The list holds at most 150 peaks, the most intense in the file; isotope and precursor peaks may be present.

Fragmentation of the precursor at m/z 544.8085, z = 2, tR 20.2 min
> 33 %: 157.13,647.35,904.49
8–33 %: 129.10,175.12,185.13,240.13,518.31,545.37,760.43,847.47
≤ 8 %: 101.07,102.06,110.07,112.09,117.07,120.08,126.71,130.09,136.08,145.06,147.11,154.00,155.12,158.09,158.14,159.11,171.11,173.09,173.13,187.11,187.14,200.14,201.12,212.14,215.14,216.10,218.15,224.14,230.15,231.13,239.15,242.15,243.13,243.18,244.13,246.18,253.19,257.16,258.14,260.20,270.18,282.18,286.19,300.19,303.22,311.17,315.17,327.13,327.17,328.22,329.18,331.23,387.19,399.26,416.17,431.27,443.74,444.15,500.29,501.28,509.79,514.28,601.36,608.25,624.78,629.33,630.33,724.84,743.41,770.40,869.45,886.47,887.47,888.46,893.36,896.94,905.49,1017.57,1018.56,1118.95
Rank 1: ALGSLESQKR
Conf.: 99%
Also possible: n/a
Precursor mass error: +3.6 ppm
Matched peaks:
| m/z | ion |
|---|---|
| 101.07 | imm(Q) |
| 102.06 | imm(E) |
| 112.09 | imm(R-NH3) |
| 117.07 | internal GS-CO |
| 145.06 | internal GS |
| 157.13 | a2 |
| 158.09 | y1-NH3 |
| 158.14 | a2 iso1 |
| 171.11 | internal LG |
| 173.13 | internal SL-CO |
| 175.12 | y1 |
| 185.13 | b2 |
| 201.12 | internal SL |
| 215.14 | internal LE-CO |
| 216.10 | internal SQ |
| 224.14 | b3-H2O |
| 240.13 | internal LGS-H2O |
| 242.15 | b3 |
| 243.13 | internal LE |
| 257.16 | internal QK |
| 258.14 | internal LGS |
| 286.19 | y2-NH3 |
| 303.22 | y2 |
| 311.17 | b4-H2O |
| 315.17 | y5-H2O^2 |
| 329.18 | b4 |
| 387.19 | internal GSLE |
| 431.27 | y3 |
| 443.74 | y8-H2O^2 |
| 501.28 | y4-NH3 |
| 518.31 | y4 |
| 629.33 | y5-H2O |
| 647.35 | y5 |
| 743.41 | y6-NH3 |
| 760.43 | y6 |
| 847.47 | y7 |
| 886.47 | y8-H2O |
| 887.47 | y8-H2O iso1 |
| 904.49 | y8 |
| 905.49 | y8 iso1 |
| 1017.57 | y9 |

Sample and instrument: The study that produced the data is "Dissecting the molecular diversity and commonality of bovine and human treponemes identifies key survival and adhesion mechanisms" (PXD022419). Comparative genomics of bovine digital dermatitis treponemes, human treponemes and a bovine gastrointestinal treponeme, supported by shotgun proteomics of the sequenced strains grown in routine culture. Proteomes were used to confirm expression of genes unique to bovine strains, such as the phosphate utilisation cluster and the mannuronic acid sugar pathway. Experimental condition: material: cell pellet. Proteolytic enzyme: trypsin. Instrument = Q Exactive.